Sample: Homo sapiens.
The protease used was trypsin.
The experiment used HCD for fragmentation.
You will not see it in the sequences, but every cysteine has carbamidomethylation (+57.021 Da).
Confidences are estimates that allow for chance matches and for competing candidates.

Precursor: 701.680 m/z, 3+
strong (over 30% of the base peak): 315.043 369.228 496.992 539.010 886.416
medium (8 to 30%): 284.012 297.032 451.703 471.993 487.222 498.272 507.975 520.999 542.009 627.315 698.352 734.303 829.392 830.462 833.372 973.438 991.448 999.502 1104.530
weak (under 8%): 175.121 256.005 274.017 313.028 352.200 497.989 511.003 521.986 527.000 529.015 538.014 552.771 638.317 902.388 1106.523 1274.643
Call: PFESSGEVSALLGMAEEPPR
Match confidence: firm
Competing matches: none in contention
Protein match: Dynein axonemal assembly factor 8 (DNAAF8, Q8IYS4) | Residues: 126-145 | Measured neutral mass: 2102.018 Da
Interpreted peaks: {"y8": 886.416, "y3": 369.228, "y5": 627.315, "y6": 698.352, "b10": 991.448, "y9": 999.502, "y4": 498.272, "y7": 829.392, "b11": 1104.530, "b10-H2O": 973.438, "b7": 734.303, "b8": 833.372, "y1": 175.121, "y3-NH3": 352.200, "b13": 1274.643}